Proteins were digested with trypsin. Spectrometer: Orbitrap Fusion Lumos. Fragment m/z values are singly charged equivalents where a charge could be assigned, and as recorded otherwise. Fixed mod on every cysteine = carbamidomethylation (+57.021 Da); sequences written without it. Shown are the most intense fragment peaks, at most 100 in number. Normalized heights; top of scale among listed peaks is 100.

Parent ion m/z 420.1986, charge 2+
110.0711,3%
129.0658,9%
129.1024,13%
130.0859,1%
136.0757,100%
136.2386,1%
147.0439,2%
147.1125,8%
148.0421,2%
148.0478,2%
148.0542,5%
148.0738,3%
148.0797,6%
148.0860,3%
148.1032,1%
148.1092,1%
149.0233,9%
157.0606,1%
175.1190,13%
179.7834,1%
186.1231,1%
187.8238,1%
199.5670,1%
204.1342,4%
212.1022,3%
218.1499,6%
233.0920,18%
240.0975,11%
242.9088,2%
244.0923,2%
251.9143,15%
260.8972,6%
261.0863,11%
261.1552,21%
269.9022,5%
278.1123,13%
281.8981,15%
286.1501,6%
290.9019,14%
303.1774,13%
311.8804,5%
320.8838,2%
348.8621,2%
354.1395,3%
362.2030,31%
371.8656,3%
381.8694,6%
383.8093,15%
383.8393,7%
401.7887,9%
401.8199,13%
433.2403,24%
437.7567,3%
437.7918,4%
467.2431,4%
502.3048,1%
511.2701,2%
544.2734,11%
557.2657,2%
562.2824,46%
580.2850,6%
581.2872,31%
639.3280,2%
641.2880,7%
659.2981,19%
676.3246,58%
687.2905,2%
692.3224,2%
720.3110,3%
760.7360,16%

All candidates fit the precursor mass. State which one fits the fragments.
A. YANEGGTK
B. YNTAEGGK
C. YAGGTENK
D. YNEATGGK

Best fit: D

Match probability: 99%
Peak labels: 136.0757 = imm. Y, 676.3246 = y7, 562.2824 = y6, 362.2030 = y4, 433.2403 = y5, 261.1552 = y3, 659.2981 = y7-17, 278.1123 = b2, 129.1024 = y1-18, 261.0863 = b2-17, 544.2734 = y6-18, 147.1125 = y1, 204.1342 = y2, 244.0923 = int. NE, 130.0859 = y1-17, 186.1231 = y2-18